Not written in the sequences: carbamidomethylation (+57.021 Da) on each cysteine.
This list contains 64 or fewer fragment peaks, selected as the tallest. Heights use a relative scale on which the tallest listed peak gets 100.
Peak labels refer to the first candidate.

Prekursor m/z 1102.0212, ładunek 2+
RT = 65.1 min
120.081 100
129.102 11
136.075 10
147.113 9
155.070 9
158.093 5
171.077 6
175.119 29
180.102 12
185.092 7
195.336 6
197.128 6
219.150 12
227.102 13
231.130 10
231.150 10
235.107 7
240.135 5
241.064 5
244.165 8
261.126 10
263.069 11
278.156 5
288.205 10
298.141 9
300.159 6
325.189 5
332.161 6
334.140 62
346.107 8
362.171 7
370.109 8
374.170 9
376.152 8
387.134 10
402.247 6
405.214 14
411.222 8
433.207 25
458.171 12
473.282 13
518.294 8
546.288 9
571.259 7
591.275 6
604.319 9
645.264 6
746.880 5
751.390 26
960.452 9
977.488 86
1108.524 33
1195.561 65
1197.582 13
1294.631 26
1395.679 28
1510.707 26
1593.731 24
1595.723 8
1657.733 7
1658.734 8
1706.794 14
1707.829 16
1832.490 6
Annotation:
175.119 y1 +R
288.205 y2 +L
402.247 y3 +N
473.282 y4 +A
604.319 y5 +M
751.390 y6 +F
977.488 y8 +PE
1108.524 y9 +M
1195.561 y10 +S
1294.631 y11 +V
1395.679 y12 +T
1510.707 y13 +D
1657.733 y14 +M[+15.9949]
334.140 b3 +ADF
433.207 b4 +V
546.288 b5 +L
158.093 y1-NH3
960.452 y8-NH3
1593.731 y14-CH4SO
405.214 a4
518.294 a5
227.102 int(PE)
261.126 int(LM[+15.9949])
263.069 int(M[+15.9949]D)
362.171 int(DFV)
374.170 int(PEF)
376.152 int(LM[+15.9949]D)
120.081 immonium F
1658.734 y14+i
Likeliest peptide: ADFVLM[+15.9949]DTVSMPEFMANLR
How sure: confident, 99%
Mods: oxidation on M6
Calculated monoisotopic mass: 2202.0159 Da
Precursor mass error: +5.4 ppm
Species: Homo sapiens
Precursor neutral mass: 2202.028 Da
Order not fixed by the main ion series: A1-F3, P12-E13

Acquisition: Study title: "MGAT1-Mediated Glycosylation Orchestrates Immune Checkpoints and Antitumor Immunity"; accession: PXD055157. Sample source (organism): Homo sapiens. Sample details: strain: MDA-MB-468; material: cell lysate; extract: anti-Flag immunopurification, on-bead digest. Proteins were digested with trypsin. The instrument was Q Exactive Plus, and the fragmentation method was HCD.